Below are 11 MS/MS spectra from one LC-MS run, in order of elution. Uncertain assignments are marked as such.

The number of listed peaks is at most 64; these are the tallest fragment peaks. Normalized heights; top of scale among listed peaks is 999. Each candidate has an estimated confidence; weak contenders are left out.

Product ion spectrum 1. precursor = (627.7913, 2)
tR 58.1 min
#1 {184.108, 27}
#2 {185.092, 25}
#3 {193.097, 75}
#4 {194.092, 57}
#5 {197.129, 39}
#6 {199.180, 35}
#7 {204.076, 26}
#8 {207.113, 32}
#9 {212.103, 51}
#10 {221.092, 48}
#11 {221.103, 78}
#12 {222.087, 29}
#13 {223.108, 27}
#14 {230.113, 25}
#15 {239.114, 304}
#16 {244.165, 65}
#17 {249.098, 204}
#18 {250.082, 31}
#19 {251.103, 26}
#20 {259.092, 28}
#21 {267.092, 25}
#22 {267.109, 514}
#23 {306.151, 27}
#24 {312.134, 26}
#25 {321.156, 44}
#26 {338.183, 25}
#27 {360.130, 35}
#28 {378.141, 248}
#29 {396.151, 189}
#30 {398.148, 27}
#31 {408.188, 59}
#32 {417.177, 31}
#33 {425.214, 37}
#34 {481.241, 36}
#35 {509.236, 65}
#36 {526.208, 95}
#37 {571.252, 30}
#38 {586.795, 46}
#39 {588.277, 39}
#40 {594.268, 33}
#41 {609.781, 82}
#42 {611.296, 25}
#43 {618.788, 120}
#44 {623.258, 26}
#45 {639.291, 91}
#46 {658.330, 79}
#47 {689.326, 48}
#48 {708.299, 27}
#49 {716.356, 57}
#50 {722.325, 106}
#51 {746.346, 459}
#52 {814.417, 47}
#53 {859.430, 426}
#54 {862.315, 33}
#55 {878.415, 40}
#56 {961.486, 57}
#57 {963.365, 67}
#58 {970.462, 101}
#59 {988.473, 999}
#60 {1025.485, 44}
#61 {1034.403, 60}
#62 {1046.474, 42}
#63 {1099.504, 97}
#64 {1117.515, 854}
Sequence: HEEIGTYSYR (99%)
Mods: none; Chemical formula: C55H79N15O19; Source protein: Nudix/MutT family protein (CT0729, Q8KEG0); Residues: 66-75
What each peak is: 223.108 internal-YS-CO, 239.114 a2, 249.098 b2-H2O, 251.103 internal-YS, 259.092 internal-EE, 267.109 b2, 321.156 y2-NH3, 338.183 y2, 378.141 b3-H2O, 396.151 b3, 408.188 y3-NH3, 425.214 y3, 481.241 a4, 509.236 b4, 571.252 y4-NH3, 588.277 y4, 618.788 parent-H2O++, 689.326 y5, 746.346 y6, 859.430 y7, 970.462 y8-H2O, 988.473 y8, 1099.504 y9-H2O, 1117.515 y9
Another precursor seems to contribute: QTFGVGAGQM[+15.9949]SR, 2+, precursor 627.80. Ions: 230.113 b2, 594.268 y5, 722.325 y7, 878.415 y9, 1025.485 y10

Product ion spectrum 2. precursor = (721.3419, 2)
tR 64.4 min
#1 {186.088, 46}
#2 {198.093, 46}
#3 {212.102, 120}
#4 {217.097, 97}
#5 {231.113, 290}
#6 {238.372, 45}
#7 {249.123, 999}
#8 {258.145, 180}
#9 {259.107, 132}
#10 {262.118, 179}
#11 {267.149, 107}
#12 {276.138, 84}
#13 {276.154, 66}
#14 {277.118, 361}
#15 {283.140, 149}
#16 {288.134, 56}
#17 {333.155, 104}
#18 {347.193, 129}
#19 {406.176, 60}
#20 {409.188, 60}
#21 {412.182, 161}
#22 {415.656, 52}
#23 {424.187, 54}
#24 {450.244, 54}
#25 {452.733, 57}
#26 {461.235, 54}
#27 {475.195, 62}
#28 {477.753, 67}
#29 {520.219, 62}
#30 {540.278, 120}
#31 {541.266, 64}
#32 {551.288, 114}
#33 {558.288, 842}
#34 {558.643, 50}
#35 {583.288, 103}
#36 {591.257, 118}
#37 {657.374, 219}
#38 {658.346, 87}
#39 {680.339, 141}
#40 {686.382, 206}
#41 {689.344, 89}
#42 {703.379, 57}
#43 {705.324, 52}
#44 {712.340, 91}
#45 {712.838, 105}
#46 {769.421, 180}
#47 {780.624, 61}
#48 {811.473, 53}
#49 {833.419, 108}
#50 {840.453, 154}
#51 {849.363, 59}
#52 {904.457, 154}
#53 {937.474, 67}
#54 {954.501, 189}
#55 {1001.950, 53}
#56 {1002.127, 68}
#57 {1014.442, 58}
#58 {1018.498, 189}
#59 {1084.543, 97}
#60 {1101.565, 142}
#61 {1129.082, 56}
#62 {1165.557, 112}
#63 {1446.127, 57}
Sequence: EFFNAM[+15.9949]KPNAEK (99%)
Mods: oxidation on M6; Chemical formula: C64H96N16O20S; Source protein: Trigger factor (tig, Q8KB57); Residues: 329-340
What each peak is: 186.088 internal-NA, 212.102 internal-PN, 249.123 a2, 258.145 y2-H2O, 259.107 b2-H2O, 262.118 internal-FN, 276.138 internal-M[+15.9949]K, 276.154 y2, 277.118 b2, 283.140 internal-PNA, 333.155 internal-FNA, 347.193 y3, 406.176 b3-H2O, 409.188 internal-FFN, 412.182 internal-PNAE, 424.187 b3, 452.733 y8++, 461.235 y4, 520.219 b4-H2O, 540.278 y5-H2O, 541.266 y5-NH3, 551.288 y10-CH4SO++, 558.288 y5, 583.288 y10++, 591.257 b5-H2O, 686.382 y6, 689.344 parent-CH4SO++, 712.340 parent-H2O++, 712.838 parent-H2O++ M+1, 769.421 y7-CH4SO, 833.419 y7, 840.453 y8-CH4SO, 904.457 y8, 954.501 y9-CH4SO, 1018.498 y9, 1101.565 y10-CH4SO, 1165.557 y10

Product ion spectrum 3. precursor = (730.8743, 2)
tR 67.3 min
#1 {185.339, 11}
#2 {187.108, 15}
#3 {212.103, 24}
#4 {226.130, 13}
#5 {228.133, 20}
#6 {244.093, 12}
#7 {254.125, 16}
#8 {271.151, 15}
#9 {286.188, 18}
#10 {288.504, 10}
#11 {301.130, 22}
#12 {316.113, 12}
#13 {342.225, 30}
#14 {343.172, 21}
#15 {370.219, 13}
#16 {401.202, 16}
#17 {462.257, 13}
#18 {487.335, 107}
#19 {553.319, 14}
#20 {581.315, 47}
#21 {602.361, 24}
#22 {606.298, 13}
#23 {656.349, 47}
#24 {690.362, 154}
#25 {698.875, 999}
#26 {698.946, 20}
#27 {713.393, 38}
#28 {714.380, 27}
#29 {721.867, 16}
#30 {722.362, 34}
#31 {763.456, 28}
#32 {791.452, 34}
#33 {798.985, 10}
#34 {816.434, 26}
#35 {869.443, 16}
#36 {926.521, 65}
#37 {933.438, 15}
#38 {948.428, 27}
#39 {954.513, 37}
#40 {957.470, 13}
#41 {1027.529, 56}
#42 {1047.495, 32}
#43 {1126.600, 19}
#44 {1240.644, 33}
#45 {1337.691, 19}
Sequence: RNVPNPIYM[+15.9949]QGR (90%)
Mods: oxidation on M9; Chemical formula: C62H101N21O18S; Source protein: Bacteriochlorophyll a protein (fmoA, Q46393); Residues: 132-143
What each peak is: 254.125 b2-NH3, 271.151 b2, 342.225 a3, 343.172 y3-NH3, 370.219 b3, 553.319 a5, 581.315 b5, 606.298 b10-H2O++, 698.875 parent-CH4SO++, 721.867 parent-H2O++, 722.362 parent-NH3++, 763.456 a7, 791.452 b7, 816.434 y7-CH4SO, 926.521 a8, 954.513 b8, 1027.529 y9-CH4SO, 1126.600 y10-CH4SO, 1240.644 y11-CH4SO

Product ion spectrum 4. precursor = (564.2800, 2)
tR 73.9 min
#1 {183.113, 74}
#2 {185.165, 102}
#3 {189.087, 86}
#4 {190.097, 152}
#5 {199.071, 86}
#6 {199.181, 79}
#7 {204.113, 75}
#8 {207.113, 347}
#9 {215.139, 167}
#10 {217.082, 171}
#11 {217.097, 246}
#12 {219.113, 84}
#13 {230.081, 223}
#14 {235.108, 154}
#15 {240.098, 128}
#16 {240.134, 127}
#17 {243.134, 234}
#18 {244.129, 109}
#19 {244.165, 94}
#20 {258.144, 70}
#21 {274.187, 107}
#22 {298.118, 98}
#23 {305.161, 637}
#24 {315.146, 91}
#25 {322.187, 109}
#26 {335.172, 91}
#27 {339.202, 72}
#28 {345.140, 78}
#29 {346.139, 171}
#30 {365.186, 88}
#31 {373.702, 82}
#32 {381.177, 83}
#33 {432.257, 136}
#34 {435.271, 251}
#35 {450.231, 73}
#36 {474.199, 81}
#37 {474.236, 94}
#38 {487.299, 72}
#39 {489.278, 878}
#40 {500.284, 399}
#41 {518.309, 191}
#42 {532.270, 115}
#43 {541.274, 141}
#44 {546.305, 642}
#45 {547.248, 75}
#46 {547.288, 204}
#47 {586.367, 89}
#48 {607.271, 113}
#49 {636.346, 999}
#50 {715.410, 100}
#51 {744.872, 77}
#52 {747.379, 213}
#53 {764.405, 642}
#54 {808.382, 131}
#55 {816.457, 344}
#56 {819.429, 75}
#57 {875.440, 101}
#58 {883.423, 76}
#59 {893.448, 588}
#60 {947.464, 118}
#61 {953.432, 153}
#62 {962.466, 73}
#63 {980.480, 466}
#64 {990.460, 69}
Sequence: FSEQFGGTVR (99%)
Mods: none; Chemical formula: C50H74N14O16; Source protein: ATP synthase protein I (CT0023, Q8KGE5); Residues: 18-27
What each peak is: 189.087 internal-SE-CO, 199.071 internal-SE-H2O, 207.113 a2, 217.082 internal-SE, 217.097 b2-H2O, 235.108 b2, 240.134 internal-GTV-H2O, 258.144 internal-GTV, 274.187 y2, 345.140 internal-SEQ, 346.139 b3-H2O, 373.702 y7-H2O++, 432.257 y4, 474.199 b4-H2O, 489.278 y5, 636.346 y6, 747.379 y7-NH3, 764.405 y7, 875.440 y8-H2O, 893.448 y8, 953.432 b9, 962.466 y9-H2O, 980.480 y9

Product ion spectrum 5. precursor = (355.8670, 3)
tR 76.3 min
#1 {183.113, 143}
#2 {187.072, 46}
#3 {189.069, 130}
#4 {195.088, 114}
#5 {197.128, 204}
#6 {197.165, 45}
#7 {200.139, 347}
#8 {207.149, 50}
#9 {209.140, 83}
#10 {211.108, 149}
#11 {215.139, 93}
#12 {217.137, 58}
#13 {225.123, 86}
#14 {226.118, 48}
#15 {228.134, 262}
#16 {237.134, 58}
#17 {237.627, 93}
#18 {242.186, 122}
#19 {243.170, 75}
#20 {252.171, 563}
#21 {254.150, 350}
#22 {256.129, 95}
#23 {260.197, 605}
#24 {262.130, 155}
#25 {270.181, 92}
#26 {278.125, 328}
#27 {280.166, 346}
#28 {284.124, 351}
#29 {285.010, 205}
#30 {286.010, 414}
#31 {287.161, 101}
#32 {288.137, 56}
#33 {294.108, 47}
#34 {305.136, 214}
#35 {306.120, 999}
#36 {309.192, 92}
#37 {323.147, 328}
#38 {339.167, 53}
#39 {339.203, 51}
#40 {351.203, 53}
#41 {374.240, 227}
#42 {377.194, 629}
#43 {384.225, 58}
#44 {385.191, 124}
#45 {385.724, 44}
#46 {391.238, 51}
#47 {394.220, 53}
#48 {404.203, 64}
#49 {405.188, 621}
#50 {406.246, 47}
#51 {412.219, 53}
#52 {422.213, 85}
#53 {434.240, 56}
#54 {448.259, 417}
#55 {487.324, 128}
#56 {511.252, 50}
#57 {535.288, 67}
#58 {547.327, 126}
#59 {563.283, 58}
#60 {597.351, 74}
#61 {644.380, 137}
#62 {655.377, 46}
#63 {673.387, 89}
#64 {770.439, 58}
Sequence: QGHVPVGMLK (99%)
Mods: none; Chemical formula: C47H80N14O12S; Source protein: Trigger factor (tig, Q8KB57); Residues: 46-55
What each peak is: 242.186 y2-H2O, 243.170 y2-NH3, 254.150 internal-PVG, 260.197 y2, 288.137 internal-VGM, 305.136 b3-H2O, 306.120 b3-NH3, 323.147 b3, 385.191 internal-PVGM, 391.238 y3, 394.220 a4, 404.203 b4-H2O, 405.188 b4-NH3, 422.213 b4, 448.259 y4, 547.327 y5, 644.380 y6

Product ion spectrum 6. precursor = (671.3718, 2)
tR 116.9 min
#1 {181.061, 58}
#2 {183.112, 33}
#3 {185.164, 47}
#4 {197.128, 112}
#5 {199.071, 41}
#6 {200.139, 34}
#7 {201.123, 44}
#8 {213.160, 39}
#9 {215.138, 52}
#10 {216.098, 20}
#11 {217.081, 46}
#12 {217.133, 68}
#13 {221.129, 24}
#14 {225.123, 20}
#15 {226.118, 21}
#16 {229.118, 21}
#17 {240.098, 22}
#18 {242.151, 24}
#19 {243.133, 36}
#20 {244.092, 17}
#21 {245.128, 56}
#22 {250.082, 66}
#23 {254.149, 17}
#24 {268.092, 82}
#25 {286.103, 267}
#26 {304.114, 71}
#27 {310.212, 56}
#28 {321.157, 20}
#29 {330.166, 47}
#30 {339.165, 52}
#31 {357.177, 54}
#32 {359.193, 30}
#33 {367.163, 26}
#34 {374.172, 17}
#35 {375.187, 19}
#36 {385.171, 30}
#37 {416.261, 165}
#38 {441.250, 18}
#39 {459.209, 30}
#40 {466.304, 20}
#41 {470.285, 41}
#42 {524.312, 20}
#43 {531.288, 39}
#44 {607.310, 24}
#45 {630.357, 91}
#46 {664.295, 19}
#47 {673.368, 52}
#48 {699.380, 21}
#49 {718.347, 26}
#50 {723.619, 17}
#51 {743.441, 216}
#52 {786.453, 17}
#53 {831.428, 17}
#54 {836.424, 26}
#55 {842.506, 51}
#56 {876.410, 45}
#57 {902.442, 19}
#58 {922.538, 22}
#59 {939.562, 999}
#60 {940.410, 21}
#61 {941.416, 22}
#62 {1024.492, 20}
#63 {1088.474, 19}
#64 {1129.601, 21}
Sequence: ESSVPVIVDAGLR (99%)
Mods: none; Chemical formula: C58H100N16O20; Source protein: Thiazole synthase (thiG, Q8KEJ1); Residues: 176-188
What each peak is: 185.164 internal-VI-CO, 197.128 internal-VP, 199.071 b2-H2O, 213.160 internal-VI, 217.081 b2, 242.151 internal-AGL, 244.092 internal-DAG, 286.103 b3-H2O, 304.114 b3, 310.212 internal-PVI, 357.177 internal-DAGL, 385.171 b4-H2O, 416.261 y4, 470.285 y9++, 531.288 y5, 630.357 y6, 743.441 y7, 842.506 y8, 922.538 y9-NH3, 939.562 y9

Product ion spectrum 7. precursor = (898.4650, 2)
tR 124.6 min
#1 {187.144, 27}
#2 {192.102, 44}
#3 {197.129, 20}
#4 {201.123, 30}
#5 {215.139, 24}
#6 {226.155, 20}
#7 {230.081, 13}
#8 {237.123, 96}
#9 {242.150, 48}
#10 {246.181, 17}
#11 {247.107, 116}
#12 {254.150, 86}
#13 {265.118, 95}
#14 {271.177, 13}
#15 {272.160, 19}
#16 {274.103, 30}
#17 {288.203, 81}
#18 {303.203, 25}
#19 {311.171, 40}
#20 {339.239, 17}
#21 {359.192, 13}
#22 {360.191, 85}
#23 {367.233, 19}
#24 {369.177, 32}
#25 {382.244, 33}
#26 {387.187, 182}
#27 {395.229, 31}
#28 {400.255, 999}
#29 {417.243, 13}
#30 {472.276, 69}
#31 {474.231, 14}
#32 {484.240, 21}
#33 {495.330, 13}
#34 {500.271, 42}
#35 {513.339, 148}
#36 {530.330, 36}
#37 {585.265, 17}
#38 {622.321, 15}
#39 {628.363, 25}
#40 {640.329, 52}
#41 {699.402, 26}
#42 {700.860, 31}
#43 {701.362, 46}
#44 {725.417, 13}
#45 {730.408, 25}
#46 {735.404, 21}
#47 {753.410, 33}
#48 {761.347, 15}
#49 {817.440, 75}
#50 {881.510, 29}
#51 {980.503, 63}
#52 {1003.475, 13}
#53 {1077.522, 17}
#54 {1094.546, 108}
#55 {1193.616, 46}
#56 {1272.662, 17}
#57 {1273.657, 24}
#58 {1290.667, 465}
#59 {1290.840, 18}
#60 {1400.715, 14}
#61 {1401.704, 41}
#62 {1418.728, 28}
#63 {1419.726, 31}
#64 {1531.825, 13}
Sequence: YTIQPVNYSAEIEIR (99%)
Mods: none; Chemical formula: C81H126N20O26; Source protein: Hydrolase, haloacid dehalogenase-like family (CT1315, Q8KCU5); Residues: 400-414
What each peak is: 237.123 a2, 247.107 b2-H2O, 265.118 b2, 271.177 y2-NH3, 288.203 y2, 311.171 internal-PVN, 360.191 b3-H2O, 417.243 y3, 474.231 internal-PVNY, 530.330 y4, 700.860 y12-H2O++, 701.362 y12-H2O++ M+1, 730.408 y6, 817.440 y7, 980.503 y8, 1077.522 y9-NH3, 1094.546 y9, 1193.616 y10, 1272.662 y11-H2O, 1273.657 y11-H2O M+1, 1290.667 y11, 1400.715 y12-H2O, 1401.704 y12-NH3, 1418.728 y12, 1419.726 y12 M+1

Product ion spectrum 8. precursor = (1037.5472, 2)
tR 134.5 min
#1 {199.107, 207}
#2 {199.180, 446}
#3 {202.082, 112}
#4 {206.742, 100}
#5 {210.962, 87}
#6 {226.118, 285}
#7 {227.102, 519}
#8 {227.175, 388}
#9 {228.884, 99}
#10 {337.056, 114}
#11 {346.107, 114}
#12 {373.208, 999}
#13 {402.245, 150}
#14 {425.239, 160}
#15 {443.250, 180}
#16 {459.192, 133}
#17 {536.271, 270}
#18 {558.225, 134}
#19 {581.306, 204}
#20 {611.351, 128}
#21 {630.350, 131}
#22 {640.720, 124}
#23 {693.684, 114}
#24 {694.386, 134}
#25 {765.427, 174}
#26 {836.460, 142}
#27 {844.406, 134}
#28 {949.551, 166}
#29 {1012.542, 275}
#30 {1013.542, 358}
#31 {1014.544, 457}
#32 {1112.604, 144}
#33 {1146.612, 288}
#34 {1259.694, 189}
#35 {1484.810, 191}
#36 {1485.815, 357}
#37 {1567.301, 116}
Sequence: IIESM[+15.9949]PQLGGQLAALYPEK (90%)
Mods: oxidation on M5; Chemical formula: C93H152N22O29S; Source protein: Ferredoxin--NADP reductase (CT1512, Q8KCB2); Residues: 42-60
What each peak is: 199.107 internal-PE-CO, 199.180 a2, 226.118 internal-PQ, 227.102 internal-PE, 227.175 b2, 373.208 y3, 425.239 b4-H2O, 443.250 b4, 536.271 y4, 581.306 internal-PQLGGQ, 630.350 y12++, 694.386 y13++, 1146.612 y11, 1259.694 y12, 1484.810 y14

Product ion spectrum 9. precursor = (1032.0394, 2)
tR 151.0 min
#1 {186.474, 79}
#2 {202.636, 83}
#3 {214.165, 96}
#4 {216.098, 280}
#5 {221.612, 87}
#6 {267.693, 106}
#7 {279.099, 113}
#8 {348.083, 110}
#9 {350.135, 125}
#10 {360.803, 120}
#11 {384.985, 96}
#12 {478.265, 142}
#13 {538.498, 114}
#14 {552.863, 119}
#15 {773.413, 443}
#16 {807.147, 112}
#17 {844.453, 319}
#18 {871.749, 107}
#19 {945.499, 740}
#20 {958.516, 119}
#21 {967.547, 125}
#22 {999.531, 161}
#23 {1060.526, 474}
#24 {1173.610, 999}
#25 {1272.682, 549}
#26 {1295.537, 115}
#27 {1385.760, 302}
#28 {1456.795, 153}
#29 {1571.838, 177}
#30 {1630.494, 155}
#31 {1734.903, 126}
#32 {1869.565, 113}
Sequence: SAGLYDALVLDTAPTGETLR (99%)
Mods: none; Chemical formula: C90H147N23O32; Source protein: Putative arsenical pump-driving ATPase (CT1945, Q46366); Residues: 121-140
What each peak is: 216.098 b3, 279.099 internal-YD, 350.135 internal-YDA, 773.413 y7, 844.453 y8, 945.499 y9, 1060.526 y10, 1173.610 y11, 1272.682 y12, 1385.760 y13, 1456.795 y14, 1571.838 y15, 1734.903 y16

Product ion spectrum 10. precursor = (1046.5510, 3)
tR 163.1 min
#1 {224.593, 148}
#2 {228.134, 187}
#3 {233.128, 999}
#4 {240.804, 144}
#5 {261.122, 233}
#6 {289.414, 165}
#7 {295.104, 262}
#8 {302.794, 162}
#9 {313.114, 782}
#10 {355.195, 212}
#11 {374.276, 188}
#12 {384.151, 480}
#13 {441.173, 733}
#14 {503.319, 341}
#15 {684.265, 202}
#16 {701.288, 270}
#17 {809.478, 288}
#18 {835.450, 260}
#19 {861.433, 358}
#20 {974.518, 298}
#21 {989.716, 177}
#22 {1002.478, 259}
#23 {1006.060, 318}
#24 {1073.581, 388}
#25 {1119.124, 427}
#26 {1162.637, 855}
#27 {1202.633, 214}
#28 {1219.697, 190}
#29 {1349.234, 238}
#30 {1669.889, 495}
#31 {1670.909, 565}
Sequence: [-17.0265]-QSNAGPYISGAVGLGLPEKLEVLGEGDEKVK (90%)
Mods: cyclisation to pyroglutamate on the N-terminus; Chemical formula: C139H225N35O47; Source protein: Hemagglutinin-related protein (CT0068, Q8KGA0); Residues: 40-70
What each peak is: 228.134 internal-GAV, 233.128 internal-PY-CO, 261.122 internal-PY, 295.104 b3-H2O, 313.114 b3, 355.195 internal-PEK, 374.276 y3, 384.151 b4, 441.173 b5, 503.319 y4, 684.265 b7-NH3, 701.288 b7, 835.450 y15++, 861.433 y8, 974.518 y9, 1073.581 y10, 1119.124 y22++, 1162.637 y23++, 1202.633 y11, 1349.234 y26++, 1669.889 y15

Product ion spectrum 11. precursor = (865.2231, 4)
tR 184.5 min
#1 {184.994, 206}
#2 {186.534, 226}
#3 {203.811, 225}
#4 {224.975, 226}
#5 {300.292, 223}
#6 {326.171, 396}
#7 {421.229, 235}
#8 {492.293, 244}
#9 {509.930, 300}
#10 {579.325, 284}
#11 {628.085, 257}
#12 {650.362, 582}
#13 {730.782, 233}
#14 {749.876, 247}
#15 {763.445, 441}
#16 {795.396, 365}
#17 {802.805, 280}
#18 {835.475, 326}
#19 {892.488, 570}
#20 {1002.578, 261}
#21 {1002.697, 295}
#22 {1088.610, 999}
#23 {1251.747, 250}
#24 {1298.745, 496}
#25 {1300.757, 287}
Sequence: YQEQVRQETSGIATVILKDPLPVELASGLFR (60%)
What each peak is: 326.171 internal-DPL, 492.293 y4, 579.325 y5, 650.362 y6, 763.445 y7, 892.488 y8, 1088.610 y10, 1298.745 y12

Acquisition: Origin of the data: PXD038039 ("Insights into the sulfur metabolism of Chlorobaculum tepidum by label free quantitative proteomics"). Sample origin: Chlorobaculum tepidum TLS. Conditions of this sample: material: whole cell lysate; time: 40 hours post incubation. The peptides come from proteins digested with trypsin. How were the ions fragmented? By HCD.